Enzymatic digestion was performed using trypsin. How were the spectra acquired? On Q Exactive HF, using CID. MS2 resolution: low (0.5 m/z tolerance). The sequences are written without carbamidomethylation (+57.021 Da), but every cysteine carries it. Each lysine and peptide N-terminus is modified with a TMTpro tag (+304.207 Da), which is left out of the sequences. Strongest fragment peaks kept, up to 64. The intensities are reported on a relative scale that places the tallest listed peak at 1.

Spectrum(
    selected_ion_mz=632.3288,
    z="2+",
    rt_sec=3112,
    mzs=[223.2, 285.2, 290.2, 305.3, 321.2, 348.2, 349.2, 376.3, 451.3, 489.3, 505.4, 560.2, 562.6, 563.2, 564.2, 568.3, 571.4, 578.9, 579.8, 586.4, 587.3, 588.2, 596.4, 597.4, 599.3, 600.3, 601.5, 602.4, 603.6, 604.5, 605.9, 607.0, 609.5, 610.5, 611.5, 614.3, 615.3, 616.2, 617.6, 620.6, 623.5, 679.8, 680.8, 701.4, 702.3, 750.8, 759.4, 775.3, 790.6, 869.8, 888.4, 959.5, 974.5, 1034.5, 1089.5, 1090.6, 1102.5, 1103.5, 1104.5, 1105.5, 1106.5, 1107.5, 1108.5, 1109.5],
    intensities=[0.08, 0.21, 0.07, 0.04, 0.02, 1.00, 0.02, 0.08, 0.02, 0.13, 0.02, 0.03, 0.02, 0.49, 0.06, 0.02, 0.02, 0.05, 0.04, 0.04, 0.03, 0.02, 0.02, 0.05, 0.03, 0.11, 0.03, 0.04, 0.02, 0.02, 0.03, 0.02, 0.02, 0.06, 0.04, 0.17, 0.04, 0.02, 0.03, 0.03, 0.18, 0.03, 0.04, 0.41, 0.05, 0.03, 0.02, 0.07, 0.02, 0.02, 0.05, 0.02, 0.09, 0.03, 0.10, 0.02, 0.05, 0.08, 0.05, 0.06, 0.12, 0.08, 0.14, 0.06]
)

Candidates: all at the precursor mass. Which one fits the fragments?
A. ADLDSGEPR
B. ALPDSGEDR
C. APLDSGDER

Answer: B

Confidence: 0.98
Annotated peaks:
290.2 y2
563.2 y5
775.3 y7
888.4 y8
376.3 b1
489.3 b2
586.4 b3
701.4 b4
974.5 b7
1089.5 b8
348.2 a1
623.5 precursor-18(2+)
564.2 y5+i
702.3 b4+i
1090.6 b8+i